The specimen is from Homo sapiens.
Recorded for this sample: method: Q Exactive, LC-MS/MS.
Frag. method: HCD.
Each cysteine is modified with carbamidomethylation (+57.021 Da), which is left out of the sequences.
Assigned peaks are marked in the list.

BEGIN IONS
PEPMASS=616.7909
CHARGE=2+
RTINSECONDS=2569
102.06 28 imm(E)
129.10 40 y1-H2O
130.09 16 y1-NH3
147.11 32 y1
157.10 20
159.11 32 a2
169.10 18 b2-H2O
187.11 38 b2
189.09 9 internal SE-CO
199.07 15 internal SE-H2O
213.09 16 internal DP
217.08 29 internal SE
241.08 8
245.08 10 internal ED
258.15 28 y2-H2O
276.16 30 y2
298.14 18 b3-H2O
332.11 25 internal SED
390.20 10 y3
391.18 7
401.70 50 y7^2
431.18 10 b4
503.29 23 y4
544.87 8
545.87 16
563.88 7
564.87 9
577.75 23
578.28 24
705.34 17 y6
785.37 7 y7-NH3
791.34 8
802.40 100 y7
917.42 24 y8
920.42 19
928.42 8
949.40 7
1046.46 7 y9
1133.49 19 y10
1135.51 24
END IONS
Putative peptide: VSEDPSDLNEK (prob. 99%)
Molecular formula: C50H81N13O23
Calculated monoisotopic mass: 1231.5568 Da
Precursor error: +8.4 ppm
Intensity explained: 78%
Bonds covered: 9 of 10
Organism: Homo sapiens